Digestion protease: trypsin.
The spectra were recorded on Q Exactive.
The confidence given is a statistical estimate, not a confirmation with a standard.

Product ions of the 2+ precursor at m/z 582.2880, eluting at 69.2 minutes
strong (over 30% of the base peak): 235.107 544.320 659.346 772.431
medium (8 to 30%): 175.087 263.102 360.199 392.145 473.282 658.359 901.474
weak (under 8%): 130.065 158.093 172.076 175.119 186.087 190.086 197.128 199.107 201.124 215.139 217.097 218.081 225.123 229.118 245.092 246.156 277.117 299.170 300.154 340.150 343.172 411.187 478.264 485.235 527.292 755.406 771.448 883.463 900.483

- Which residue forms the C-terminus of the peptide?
  R = arginine.

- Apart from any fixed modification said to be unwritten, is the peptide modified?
  Nope.

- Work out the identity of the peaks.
  235.11 is a2 | 659.35 is y7 | 544.32 is y6 | 772.43 is y8 | 263.10 is b2 | 901.47 is y9 | 473.28 is y5 | 392.15 is b3 | 360.20 is y4 | 175.12 is y1 | 246.16 is y2 | 883.46 is y9-H2O | 245.09 is b2-H2O | 343.17 is y4-NH3 | 229.12 is internal-ID | 158.09 is y1-NH3 | 300.15 is internal-IDA | 527.29 is y6-NH3 | 299.17 is internal-AIGG | 755.41 is y8-NH3 | 186.09 is internal-GGA | 201.12 is internal-ID-CO

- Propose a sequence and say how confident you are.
  1. FDEIDAIGGAR 99%

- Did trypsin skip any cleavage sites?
  No missed sites.

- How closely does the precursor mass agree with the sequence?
  Error in ppm: -0.3 (calculated m/z 582.2882).

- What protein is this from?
  26S proteasome regulatory subunit 7 (Psmc2, P46471), residues 274 to 284.

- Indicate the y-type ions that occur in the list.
  y1, y2, y4, y5, y6, y7, y8 and y9.